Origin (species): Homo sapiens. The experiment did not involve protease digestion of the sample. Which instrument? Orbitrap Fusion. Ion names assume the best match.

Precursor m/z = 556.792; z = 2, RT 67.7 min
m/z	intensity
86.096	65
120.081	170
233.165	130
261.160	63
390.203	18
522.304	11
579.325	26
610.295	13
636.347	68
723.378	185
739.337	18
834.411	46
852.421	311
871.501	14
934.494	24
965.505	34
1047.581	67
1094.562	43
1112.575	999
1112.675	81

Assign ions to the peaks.
ion	m/z
prec	1112.58
y8	852.42
y7	723.38
immonium F	120.08
a2	233.17
y6	636.35
immonium L/I	86.10
b2	261.16
y8-H2O	834.41
y9	965.51
y5	579.33
b3	390.20
y4	522.30

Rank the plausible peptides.
FLESGGFRSL
How sure: 99%

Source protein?
Pyrroline-5-carboxylate reductase 2 (PYCR2, Q96C36), residues 244 to 253.